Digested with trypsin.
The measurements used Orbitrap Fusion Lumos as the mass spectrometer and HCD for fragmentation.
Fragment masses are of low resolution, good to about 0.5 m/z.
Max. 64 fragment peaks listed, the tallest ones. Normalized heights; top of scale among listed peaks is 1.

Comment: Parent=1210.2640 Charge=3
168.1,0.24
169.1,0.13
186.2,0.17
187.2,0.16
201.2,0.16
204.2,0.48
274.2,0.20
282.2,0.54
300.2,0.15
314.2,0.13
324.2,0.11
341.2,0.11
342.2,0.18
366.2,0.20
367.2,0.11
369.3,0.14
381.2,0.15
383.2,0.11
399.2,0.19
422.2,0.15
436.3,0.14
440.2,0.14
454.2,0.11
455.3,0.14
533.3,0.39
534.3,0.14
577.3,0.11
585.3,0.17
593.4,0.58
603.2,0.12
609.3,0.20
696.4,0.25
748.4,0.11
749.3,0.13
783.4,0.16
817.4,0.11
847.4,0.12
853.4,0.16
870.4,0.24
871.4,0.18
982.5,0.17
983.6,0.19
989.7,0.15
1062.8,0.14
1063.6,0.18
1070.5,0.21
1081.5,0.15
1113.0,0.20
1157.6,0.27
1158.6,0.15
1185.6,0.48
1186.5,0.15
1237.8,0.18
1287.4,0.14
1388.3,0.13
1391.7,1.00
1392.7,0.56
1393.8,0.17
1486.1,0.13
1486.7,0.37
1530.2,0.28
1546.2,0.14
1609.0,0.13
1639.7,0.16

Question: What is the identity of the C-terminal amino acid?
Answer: Arginine, R.

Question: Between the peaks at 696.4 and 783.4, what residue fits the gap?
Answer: Between the peaks lies a gap of 87.0, matching serine (S), for which the residue mass is 87.0.

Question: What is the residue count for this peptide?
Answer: The peptide is 35 residues long.

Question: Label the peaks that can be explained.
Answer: 282.2 -> b3-18; 300.2 -> b3; 436.3 -> y4; 533.3 -> y5; 534.3 -> y5 13C; 696.4 -> y6; 783.4 -> y7; 853.4 -> y8-17; 870.4 -> y8; 983.6 -> y9; 989.7 -> y19^2; 1070.5 -> y10; 1113.0 -> y21^2; 1157.6 -> y11; 1158.6 -> y11 13C; 1237.8 -> y23^2; 1287.4 -> y24^2; 1388.3 -> y26^2; 1391.7 -> y13; 1392.7 -> y13 13C; 1486.1 -> y28^2; 1530.2 -> y29^2; 1609.0 -> y31^2

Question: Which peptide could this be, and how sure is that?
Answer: VSILSASPVSDVSYVFGSNQSLPHSSLSSYPSSSR - secure

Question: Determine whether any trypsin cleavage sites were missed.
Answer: The peptide contains none.

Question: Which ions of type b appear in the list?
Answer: b3.

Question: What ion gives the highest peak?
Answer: You are looking at y13 at m/z 1391.7, which corresponds to the last 13 residues (PHSSLSSYPSSSR), charge 1+.

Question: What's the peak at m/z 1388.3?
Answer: m/z 1388.3 is due to y26^2, that is, the last 26 residues (SDVSYVFGSNQSLPHSSLSSYPSSSR), charge 2+.